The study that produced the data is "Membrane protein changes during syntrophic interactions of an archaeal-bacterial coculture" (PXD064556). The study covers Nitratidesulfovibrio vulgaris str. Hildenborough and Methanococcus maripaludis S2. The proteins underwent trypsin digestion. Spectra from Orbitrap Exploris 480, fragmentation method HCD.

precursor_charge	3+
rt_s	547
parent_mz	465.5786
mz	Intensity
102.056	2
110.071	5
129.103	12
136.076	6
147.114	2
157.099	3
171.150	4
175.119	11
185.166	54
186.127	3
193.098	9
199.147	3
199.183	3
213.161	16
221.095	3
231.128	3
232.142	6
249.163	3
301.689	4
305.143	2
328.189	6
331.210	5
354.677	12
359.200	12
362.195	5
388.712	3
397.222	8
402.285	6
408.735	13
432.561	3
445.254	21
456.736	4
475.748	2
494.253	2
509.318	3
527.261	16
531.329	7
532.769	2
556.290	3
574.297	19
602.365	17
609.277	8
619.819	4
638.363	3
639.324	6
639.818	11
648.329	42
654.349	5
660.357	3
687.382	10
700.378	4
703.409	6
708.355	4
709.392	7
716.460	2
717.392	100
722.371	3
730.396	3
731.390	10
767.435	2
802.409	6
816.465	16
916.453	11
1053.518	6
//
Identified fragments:
175.119 → y1
232.142 → y2
331.210 → y3
445.254 → y4
574.297 → y5
687.382 → y6
802.409 → y7
916.453 → y8
1053.518 → y9
527.261 → y9^2+
619.819 → y11^2+
648.329 → y12^2+
157.099 → b2
354.677 → b7^2+
556.290 → y5-18
639.324 → y12-18^2+
639.818 → y12-17^2+
129.103 → a2
186.127 → a3
102.056 → immonium E
110.071 → immonium H
Top candidate: VGGKHNDLENVGR
Match confidence: confident
Theoretical neutral mass: 1393.7062 Da
Precursor error: +5.5 ppm
Explained intensity: 36%
Bonds covered: 11 of 12
Taxon: Nitratidesulfovibrio vulgaris
Stretches of unproven order: G3-K4
Likely co-fragmented peptide: LVDAEVKR [z=2] - b2 213.161, b3 328.189, y3 402.285, y4 531.329, y5 602.365, y6 717.392, y7 816.465